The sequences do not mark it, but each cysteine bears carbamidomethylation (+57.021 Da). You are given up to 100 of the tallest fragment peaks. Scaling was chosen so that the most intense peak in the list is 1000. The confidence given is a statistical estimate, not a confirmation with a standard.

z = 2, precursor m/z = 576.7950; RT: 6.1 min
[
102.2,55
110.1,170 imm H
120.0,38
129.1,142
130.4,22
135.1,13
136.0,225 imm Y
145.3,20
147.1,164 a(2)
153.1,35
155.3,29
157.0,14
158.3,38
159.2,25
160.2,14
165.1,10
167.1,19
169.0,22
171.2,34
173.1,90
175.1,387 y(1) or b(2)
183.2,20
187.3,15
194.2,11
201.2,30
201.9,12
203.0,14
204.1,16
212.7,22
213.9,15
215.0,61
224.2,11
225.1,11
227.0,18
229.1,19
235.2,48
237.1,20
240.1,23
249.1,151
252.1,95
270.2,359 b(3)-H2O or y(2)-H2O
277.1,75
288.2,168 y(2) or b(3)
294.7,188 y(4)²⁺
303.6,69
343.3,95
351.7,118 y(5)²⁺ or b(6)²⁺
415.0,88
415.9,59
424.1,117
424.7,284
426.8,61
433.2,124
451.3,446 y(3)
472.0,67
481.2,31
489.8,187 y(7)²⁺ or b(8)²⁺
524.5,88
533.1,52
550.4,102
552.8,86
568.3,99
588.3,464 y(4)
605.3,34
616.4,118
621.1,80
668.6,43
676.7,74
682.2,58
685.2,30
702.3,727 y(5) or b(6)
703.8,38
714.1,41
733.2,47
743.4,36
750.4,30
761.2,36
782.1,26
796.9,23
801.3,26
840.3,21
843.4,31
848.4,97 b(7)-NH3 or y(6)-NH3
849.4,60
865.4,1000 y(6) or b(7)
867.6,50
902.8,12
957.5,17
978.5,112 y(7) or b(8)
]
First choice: SSLYNHYLR (almost certain, 99%)
Mods: none
Calculated monoisotopic mass: 1151.5724 Da
Bonds covered: 2 of 8
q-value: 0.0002
Residues whose order the peaks leave open: S1-N5, Y7-R9

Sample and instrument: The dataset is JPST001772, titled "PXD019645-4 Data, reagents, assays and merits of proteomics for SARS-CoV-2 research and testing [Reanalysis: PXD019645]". Proteins were cut into peptides with trypsin. The instrument in this experiment was Orbitrap Fusion Lumos. Fragments were measured at unit resolution, so match them within 0.5 m/z.